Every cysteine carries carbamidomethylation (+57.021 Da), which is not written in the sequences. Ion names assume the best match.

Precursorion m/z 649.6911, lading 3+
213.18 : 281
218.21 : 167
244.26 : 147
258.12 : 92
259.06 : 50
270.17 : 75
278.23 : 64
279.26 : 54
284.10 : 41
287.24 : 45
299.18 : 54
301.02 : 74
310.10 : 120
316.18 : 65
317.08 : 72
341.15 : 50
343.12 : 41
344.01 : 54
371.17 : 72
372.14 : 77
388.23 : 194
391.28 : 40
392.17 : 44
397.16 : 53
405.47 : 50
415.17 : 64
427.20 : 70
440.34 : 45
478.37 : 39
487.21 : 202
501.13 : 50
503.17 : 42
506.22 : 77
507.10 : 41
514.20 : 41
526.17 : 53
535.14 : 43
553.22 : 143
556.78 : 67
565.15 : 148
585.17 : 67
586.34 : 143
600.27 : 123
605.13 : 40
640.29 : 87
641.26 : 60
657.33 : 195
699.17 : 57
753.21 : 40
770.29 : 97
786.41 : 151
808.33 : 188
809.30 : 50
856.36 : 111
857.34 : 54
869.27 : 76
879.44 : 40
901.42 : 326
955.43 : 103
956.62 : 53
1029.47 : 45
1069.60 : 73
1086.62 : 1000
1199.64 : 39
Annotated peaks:
244.26 y2 +PK
553.22 y5 +PPD
640.29 y6 +S
808.33 y8 +PA
879.44 y9 +A
299.18 b3 +ALN
427.20 b4 +K
856.36 b9
955.43 b10 +V
478.37 b10 2+
901.42 b19 2+
341.15 y3-H2O
786.41 b17-NH3 2+ or b17-H2O 2+
809.30 y8 13C
857.34 b9 13C
956.62 b10 13C
Candidate: ALNKGDTVGVIAPASPPDPK - 99%
Modifications: none; Error: +2.1 ppm; Share of listed intensity explained: 26%; Neutral mass: 1946.051 Da

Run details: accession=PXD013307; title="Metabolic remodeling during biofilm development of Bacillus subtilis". Organism: Bacillus subtilis subsp. subtilis NCIB 3610 = ATCC 6051 = DSM 10. Sample conditions: strain: NCIB 3610; material: pellicle biofilm cells; time: 32 h. The proteins were cleaved with trypsin. Fragmentation mode: HCD. Expect fragment mass errors of up to 0.5 m/z.